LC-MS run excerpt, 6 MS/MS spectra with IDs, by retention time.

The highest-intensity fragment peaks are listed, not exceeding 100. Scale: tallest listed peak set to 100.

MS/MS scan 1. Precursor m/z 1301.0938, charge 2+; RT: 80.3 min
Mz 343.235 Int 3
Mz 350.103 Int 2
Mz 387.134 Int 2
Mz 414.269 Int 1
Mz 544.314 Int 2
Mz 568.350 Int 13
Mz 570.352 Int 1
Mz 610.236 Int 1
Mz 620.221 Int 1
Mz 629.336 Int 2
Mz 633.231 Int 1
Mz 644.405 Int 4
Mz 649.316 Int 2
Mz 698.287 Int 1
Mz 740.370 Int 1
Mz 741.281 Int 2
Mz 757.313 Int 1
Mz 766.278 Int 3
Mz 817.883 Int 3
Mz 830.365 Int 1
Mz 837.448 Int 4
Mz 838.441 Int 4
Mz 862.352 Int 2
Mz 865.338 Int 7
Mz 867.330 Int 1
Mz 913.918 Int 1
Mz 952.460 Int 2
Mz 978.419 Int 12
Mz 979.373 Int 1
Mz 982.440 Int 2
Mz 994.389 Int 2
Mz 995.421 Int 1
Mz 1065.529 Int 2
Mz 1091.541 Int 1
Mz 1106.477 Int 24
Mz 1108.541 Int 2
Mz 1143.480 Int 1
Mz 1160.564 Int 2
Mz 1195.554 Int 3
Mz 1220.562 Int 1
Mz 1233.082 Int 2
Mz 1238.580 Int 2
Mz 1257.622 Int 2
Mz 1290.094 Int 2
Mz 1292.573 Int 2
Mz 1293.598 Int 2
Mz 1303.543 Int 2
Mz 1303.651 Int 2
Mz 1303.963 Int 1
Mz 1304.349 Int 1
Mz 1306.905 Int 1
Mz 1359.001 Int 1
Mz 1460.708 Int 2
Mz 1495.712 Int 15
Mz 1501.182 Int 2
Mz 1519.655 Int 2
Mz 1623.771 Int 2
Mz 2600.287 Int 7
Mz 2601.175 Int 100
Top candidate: DPC(pam)SYEVLQPSDIMDGPDPGAPVK
Confidence in the match: 0.90
Explained intensity: 69% | Cleavages seen: 10 of 23 | From protein: Phosphatase and actin regulator 1 (PHACTR1, Q9C0D0)
Marked peaks: y3 +PVK 343.235; y4 +A 414.269; y6 +PG 568.350; y9 +GPD 837.448; y10 +D 952.460; y15 1495.712; y16 +Q 1623.771; b3 +DPC(pam) 387.134; b6 +SYE 766.278; b7 +V 865.338; b8 +L 978.419; b9 +Q 1106.477; y13-H2O 1293.598; parent-NH3^2+ 1292.573; parent 2601.175

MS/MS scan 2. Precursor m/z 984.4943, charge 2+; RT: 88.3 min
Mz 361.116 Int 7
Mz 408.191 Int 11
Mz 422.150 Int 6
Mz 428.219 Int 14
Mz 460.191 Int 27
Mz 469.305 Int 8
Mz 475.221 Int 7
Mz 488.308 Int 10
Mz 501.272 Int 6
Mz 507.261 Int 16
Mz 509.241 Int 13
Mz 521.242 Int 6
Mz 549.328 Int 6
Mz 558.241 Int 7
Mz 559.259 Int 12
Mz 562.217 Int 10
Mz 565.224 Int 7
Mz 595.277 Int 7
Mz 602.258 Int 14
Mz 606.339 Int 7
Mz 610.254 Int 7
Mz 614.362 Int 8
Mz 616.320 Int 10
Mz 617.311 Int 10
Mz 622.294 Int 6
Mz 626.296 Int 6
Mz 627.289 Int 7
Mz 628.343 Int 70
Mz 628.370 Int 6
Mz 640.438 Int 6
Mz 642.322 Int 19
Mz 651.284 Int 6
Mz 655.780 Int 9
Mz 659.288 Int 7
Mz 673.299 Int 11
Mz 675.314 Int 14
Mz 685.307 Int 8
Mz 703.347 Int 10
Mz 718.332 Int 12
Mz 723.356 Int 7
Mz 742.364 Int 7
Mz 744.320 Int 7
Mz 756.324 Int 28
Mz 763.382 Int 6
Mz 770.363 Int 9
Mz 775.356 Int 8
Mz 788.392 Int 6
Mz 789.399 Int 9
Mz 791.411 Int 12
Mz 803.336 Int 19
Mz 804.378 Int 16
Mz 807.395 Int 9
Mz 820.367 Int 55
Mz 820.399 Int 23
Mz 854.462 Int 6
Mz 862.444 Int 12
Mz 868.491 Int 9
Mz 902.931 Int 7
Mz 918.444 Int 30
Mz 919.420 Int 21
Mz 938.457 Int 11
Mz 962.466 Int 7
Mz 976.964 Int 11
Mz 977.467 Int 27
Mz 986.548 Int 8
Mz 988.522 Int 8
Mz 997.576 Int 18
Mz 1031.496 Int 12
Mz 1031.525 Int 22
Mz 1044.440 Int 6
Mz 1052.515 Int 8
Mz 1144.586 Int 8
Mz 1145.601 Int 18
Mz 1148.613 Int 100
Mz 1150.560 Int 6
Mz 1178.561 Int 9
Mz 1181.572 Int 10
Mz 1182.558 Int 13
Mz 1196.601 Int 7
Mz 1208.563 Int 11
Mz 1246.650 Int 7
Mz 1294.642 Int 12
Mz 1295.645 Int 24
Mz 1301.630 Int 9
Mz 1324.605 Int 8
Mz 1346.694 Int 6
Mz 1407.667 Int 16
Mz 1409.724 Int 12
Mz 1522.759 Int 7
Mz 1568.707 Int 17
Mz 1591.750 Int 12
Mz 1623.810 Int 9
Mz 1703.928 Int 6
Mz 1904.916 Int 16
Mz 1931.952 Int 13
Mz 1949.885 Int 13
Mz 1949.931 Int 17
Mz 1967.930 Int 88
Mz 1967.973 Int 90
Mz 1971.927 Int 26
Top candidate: VNMDVNFPGAAFVVVSC(pam)K
Confidence in the match: 0.90
Explained intensity: 25% | Cleavages seen: 7 of 17 | From protein: Probable E3 ubiquitin-protein ligase HECTD4 (HECTD4, Q9Y4D8)
Marked peaks: y3 +SC(pam)K 408.191; y4 +V 507.261; y11 1148.613; y13 +NF 1409.724; y15 +DV 1623.810; b4 460.191; b5 +V 559.259; b6 +N 673.299; b7 +F 820.367; b7-NH3 803.336; parent 1967.973
Apparently also in the isolation window: SSC(pam)VNILENFYPLEGGR (2+), giving y6 628.343; b6 675.314; y7 791.411; y9 1052.515; b10 1178.561; y11 1294.642

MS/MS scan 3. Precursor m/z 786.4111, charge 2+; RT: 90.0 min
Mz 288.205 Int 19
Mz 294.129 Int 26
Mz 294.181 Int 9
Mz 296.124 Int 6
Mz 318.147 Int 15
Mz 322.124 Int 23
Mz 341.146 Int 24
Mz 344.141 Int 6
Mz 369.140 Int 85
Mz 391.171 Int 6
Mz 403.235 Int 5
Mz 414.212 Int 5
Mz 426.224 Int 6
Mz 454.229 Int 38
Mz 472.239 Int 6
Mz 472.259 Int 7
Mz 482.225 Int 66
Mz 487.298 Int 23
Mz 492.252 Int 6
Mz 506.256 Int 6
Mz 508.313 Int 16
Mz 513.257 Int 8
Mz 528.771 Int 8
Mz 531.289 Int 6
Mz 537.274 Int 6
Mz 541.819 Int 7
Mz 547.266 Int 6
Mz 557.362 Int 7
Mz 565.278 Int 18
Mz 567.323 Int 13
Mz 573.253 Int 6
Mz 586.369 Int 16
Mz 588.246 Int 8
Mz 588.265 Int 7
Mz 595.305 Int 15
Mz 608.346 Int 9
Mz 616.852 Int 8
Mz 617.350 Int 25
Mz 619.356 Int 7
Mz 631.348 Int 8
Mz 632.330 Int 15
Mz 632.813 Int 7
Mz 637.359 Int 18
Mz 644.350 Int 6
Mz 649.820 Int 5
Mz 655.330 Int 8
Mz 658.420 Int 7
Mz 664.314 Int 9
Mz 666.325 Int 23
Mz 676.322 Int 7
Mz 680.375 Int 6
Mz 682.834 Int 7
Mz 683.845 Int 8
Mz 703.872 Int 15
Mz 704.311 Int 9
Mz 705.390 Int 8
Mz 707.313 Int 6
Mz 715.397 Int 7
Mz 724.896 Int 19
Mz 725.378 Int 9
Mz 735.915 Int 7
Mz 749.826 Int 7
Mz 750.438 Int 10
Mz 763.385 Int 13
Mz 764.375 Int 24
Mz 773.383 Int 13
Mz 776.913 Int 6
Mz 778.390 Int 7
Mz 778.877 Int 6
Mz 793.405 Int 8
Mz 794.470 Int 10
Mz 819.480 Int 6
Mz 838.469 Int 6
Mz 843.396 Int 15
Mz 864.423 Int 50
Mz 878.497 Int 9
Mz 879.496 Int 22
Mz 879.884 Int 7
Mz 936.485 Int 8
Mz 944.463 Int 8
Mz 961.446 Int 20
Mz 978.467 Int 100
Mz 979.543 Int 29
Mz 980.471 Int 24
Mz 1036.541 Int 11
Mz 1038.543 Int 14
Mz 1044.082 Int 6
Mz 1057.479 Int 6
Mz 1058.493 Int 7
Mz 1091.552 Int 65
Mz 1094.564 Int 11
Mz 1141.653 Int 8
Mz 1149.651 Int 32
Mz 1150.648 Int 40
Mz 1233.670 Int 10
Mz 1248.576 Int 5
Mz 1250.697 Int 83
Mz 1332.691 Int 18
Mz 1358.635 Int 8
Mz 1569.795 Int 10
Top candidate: FC(pam)TGLTQIETLFK
Confidence in the match: 0.99
Explained intensity: 22% | Cleavages seen: 8 of 12 | From protein: Creatine kinase B-type (CKB, P12277)
Marked peaks: y2 +FK 294.181; y4 +TL 508.313; y5 +E 637.359; y6 +I 750.438; y7 +Q 878.497; y8 +T 979.543; y10 +GL 1149.651; y11 +T 1250.697; b2 +FC(pam) 322.124; y11-NH3 1233.670; y11-H2O^2+ 616.852; y12-H2O^2+ 703.872; a2 294.129; internal-TQIE 472.239; y10 iso1 1150.648

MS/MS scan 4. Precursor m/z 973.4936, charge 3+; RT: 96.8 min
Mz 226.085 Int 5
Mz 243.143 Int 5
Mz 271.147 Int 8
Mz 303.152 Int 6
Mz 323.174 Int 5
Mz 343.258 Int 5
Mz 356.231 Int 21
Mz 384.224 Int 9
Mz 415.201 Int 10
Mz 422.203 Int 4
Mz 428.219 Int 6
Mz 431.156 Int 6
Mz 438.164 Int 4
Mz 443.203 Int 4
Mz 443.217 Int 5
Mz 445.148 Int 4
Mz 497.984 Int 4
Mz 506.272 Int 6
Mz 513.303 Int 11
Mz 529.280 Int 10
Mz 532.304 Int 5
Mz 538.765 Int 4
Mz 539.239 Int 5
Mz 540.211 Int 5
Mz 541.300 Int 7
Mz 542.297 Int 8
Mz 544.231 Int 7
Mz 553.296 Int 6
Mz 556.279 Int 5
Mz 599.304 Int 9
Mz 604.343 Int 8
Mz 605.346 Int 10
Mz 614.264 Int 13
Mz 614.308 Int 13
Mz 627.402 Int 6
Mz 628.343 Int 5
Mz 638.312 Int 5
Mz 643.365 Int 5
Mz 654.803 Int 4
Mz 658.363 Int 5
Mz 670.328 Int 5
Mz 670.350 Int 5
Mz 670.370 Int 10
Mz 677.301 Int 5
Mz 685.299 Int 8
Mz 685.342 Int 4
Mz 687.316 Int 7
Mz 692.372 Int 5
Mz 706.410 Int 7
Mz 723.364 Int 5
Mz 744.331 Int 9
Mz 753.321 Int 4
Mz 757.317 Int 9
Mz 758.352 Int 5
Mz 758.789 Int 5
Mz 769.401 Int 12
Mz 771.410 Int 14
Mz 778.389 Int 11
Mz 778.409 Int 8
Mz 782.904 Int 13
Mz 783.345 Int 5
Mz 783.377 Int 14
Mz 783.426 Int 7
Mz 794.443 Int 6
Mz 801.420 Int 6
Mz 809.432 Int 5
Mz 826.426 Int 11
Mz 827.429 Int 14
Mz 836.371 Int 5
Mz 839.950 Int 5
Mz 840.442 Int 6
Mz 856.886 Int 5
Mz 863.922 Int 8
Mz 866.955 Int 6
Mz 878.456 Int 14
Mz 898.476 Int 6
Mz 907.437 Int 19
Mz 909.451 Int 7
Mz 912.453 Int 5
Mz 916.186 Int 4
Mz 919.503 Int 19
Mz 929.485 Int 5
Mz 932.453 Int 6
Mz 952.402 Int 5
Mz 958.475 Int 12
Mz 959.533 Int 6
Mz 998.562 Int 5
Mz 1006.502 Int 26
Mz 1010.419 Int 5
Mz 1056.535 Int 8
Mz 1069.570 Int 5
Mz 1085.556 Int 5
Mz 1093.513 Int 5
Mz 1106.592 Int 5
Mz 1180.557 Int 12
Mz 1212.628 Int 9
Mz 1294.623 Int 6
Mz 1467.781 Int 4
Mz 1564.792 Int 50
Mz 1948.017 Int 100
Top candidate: VAEQLEVGMVGVNEGLISSVEC(pam)PFGGVK
Confidence in the match: 0.90
Explained intensity: 18% | Cleavages seen: 12 of 27 | From protein: Succinate-semialdehyde dehydrogenase, mitochondrial (ALDH5A1, P51649)
Marked peaks: y6 604.343; y7 +C(pam) 778.389; y8 +E 907.437; y9 +V 1006.502; y11 +SS 1180.557; b4 428.219; b5 +L 541.300; b6 +E 670.350; b7 +V 769.401; b8 +G 826.426; b10 +MV 1056.535; b12 +GV 1212.628; y10-NH3^2+ 538.765; y12-H2O^2+ 638.312; y14-H2O^2+ 723.364; a5 513.303

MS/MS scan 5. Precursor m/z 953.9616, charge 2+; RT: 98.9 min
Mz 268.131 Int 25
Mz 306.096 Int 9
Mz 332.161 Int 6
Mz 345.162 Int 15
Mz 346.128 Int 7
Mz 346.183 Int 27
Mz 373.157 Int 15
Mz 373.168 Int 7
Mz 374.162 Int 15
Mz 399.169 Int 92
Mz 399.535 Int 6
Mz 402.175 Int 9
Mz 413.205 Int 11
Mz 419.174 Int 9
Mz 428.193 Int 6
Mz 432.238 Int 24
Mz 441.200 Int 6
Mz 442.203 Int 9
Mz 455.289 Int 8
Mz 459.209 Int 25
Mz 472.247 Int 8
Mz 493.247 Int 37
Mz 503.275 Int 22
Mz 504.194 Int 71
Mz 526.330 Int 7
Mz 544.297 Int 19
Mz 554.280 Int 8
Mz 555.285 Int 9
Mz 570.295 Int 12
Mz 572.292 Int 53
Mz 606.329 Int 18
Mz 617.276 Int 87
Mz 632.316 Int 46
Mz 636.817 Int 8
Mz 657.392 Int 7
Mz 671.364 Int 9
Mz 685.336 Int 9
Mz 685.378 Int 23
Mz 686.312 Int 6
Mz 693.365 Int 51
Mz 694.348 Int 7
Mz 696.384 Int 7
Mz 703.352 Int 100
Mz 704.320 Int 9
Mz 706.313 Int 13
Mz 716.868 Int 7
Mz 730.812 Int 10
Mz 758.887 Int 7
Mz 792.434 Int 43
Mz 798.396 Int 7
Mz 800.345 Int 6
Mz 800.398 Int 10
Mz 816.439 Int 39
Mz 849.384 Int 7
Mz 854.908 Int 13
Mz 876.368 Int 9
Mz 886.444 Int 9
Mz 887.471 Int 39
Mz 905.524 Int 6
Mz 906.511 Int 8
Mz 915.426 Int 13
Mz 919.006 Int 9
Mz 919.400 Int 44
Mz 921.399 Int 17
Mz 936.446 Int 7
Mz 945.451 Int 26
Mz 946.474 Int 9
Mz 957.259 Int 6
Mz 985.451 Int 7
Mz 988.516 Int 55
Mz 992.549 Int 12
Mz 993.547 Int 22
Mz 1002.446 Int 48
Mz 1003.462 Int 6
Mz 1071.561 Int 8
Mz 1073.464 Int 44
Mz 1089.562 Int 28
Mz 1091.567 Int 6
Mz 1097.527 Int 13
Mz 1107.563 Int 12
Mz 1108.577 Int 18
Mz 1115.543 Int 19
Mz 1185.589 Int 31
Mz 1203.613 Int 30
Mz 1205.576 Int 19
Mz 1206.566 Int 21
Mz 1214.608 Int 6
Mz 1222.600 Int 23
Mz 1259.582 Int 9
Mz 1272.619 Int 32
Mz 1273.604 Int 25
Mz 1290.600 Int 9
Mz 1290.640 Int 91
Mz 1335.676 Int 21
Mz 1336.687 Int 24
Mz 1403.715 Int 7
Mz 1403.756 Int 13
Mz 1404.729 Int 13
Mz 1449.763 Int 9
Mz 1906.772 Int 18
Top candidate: EEISLEDEAVDKNIFR
Confidence in the match: 0.90
Explained intensity: 11% | Cleavages seen: 4 of 15 | From protein: Neutral alpha-glucosidase C (GANC, Q8TET4)
Marked peaks: y6 792.434; y9 +EAV 1091.567; y11 +ED 1335.676; b4 459.209; b5 +L 572.292; b4-H2O 441.200; b5-H2O 554.280; a5 544.297; parent-NH3^2+ 945.451; y11 iso1 1336.687

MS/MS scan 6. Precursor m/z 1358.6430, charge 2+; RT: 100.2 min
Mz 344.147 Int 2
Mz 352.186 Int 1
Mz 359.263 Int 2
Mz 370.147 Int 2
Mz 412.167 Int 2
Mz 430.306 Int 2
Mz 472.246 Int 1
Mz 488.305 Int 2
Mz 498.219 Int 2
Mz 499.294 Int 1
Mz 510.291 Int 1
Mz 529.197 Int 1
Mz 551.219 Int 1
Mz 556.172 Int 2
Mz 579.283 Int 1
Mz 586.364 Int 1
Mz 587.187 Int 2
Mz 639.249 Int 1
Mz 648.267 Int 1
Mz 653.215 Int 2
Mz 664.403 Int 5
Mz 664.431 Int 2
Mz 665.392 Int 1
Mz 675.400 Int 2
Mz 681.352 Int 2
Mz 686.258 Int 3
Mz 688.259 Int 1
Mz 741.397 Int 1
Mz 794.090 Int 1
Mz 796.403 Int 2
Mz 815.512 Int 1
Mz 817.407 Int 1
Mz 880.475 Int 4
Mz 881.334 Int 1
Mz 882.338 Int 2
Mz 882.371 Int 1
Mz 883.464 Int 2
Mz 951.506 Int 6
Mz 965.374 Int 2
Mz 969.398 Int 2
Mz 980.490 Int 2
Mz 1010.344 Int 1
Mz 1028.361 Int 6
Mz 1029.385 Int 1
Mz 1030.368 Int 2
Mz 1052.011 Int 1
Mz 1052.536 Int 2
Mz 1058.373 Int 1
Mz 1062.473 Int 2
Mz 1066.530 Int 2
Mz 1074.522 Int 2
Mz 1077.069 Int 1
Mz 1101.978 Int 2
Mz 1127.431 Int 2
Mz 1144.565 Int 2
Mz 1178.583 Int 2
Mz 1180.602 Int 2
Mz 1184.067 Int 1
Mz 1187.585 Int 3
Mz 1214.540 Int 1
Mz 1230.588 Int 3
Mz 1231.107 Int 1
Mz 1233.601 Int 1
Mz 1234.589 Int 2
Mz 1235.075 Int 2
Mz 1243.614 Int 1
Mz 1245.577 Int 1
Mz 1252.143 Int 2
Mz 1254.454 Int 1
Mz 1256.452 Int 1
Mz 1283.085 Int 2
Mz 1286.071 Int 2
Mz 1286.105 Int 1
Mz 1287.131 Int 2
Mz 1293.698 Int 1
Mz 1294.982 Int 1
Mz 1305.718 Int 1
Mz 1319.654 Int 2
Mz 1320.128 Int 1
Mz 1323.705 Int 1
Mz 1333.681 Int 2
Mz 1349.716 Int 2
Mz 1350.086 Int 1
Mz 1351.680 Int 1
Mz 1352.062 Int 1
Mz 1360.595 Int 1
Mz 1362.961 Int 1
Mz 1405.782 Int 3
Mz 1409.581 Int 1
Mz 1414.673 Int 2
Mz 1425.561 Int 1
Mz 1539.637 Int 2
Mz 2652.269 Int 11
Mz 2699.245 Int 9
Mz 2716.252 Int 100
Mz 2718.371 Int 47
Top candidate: DLDFM(ox)QDM(ox)PEGLLLDADTFSALVK
Confidence in the match: 0.90
Explained intensity: 41% | Cleavages seen: 11 of 23 | From protein: Phosphatidylinositol 4-phosphate 5-kinase type-1 gamma (PIP5K1C, O60331)
Marked peaks: y3 +LVK 359.263; y4 +A 430.306; y6 +FS 664.403; y8 +DT 880.475; y9 +A 951.506; y10 +D 1066.530; y13 +LLL 1405.782; b3 +DLD 344.147; b7 881.334; b8 +M(ox) 1028.361; b10 +PE 1254.454; b8-H2O 1010.344; parent 2716.252

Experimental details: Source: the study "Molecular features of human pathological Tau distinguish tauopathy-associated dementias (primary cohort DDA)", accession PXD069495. Taxon: Homo sapiens. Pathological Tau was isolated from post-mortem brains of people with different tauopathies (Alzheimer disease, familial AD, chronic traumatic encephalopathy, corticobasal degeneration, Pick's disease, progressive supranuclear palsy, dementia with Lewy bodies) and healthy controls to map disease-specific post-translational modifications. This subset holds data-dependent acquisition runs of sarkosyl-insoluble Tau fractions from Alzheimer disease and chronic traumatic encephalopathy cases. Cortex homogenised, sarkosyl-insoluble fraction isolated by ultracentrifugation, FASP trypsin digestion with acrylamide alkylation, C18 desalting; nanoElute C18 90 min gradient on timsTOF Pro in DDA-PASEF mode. Sample conditions: material: cerebral cortex; clinical group: chronic traumatic encephalopathy; extract: sarkosyl-insoluble fraction. The protease here was trypsin. Acquisition instrument: timsTOF Pro.